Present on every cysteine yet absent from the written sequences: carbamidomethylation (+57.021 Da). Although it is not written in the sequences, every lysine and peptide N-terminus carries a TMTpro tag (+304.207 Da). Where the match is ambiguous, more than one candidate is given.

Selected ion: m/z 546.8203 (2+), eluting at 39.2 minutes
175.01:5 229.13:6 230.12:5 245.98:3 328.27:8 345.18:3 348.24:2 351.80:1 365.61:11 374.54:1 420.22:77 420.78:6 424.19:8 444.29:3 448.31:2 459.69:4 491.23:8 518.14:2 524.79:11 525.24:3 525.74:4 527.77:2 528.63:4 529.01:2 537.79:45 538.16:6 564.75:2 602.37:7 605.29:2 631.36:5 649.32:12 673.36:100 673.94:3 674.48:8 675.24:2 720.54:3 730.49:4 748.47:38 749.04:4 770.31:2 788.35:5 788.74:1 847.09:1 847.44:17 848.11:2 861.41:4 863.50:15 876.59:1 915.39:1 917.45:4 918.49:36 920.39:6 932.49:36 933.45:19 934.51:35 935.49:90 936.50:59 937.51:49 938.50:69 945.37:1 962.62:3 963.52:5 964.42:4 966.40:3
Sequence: DAGTVVAR (99%)
Modifications: only the fixed ones
Calculated mass: 1091.6260 Da
Matched intensity: 42%
Bonds covered: 6 of 7
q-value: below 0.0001
Protein's organism: Streptomyces formicae
Matched peaks: {"y7": 673.36, "b1": 420.22, "p-18(2+)": 537.79, "b5": 748.47, "b7": 918.49, "b6": 847.44, "b4": 649.32, "y3-17 or y7-18(2+)": 328.27, "b2": 491.23, "y6": 602.37, "y2-17": 229.13, "y1": 175.01, "b4-18": 631.36, "b5-18": 730.49, "y4": 444.29, "y3": 345.18}

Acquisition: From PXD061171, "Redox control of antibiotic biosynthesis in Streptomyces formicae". The sample material stems from Streptomyces formicae. Experimental condition: material: whole-cell biomass; medium: SFM agar; time: 5 days growth. The digest was prepared with trypsin. The instrument was Orbitrap Eclipse, and the fragmentation method was CID. Fragment tolerance: 0.5 m/z.